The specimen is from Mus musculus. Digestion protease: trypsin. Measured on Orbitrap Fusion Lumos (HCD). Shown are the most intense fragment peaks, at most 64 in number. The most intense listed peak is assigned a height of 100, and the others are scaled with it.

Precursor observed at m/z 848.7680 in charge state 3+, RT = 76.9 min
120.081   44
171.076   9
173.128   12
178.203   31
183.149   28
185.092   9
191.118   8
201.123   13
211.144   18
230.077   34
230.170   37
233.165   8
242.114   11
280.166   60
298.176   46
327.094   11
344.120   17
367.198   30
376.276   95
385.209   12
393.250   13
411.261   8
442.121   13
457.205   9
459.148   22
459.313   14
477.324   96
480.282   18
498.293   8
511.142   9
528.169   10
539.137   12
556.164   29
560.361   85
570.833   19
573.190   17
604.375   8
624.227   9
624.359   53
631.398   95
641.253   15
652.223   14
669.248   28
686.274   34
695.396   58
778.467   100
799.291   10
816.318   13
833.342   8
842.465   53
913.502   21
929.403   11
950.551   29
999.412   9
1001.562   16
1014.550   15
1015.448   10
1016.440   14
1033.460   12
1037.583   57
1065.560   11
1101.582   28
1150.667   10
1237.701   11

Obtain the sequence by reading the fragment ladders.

Precursor m/z 848.7680 at 3+ works out to 2543.282 Da neutral mass.

The y ions, taken from the C-terminus, build up from water plus a proton (19.018):
y1 376.276: +357.258 = K(+229.16)
y2 477.324: +101.048 = T
y3 624.359: +147.035 = M(+15.99)
y4 695.396: +71.037 = A
y5 842.465: +147.069 = F
y6 913.502: +71.037 = A
y7 1014.550: +101.048 = T
y8 1101.582: +87.032 = S
The gap from the last y ion to the whole peptide (MH+) is 1442.71, which corresponds to an open gap

b series, N-terminal residue first, counted from a proton (1.007):
b2 230.077: +229.070 = a gap that could be D + N
b3 344.120: +114.043 = N
b4 459.148: +115.028 = D
b5 573.190: +114.042 = N
b6 686.274: +113.084 = L/I
b7 833.342: +147.068 = F
b9 1033.460: +200.118 = a gap that could be L/I + S, or T + V

The complement of y 1101.582 lies 410.25 from b 1033.460: an open gap

Sequence with mass gaps: [gap 229.070]NDNLF[gap 200.118][gap 410.25]STAFAM[+15.9949]TK[+229.1629]. I and L are not distinguished.

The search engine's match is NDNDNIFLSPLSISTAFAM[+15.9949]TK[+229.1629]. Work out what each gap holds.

229.070 = ND (calculated 229.070)
200.118 = LS (calculated 200.116)
410.25 = PLSI (calculated 410.253)
Peptide mass: 2543.278 Da (calculated).

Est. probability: 99%
Fragment annotation: 120.081 (immonium F); 173.128 (LS-CO internal); 183.149 (PL-CO internal); 185.092 (SP internal); 201.123 (LS internal); 211.144 (PL internal); 230.077 (b2); 230.170 (cleaved tag); 280.166 (LSP-H2O internal); 298.176 (LSP internal); 327.094 (b3-NH3); 344.120 (b3); 376.276 (y1); 385.209 (SPLS internal); 411.261 (LSPL internal); 442.121 (b4-NH3); 457.205 (NDNI internal); 459.148 (b4); 459.313 (y2-H2O); 477.324 (y2); 498.293 (PLSIS internal); 556.164 (b5-NH3); 560.361 (y3-CH4SO); 573.190 (b5); 624.359 (y3); 631.398 (y4-CH4SO); 669.248 (b6-NH3); 686.274 (b6); 695.396 (y4); 778.467 (y5-CH4SO); 816.318 (b7-NH3); 833.342 (b7); 842.465 (y5); 913.502 (y6); 929.403 (b8-NH3); 950.551 (y7-CH4SO); 1014.550 (y7); 1015.448 (b9-H2O); 1016.440 (b9-NH3); 1033.460 (b9); 1037.583 (y8-CH4SO); 1101.582 (y8); 1150.667 (y9-CH4SO); 1237.701 (y10-CH4SO)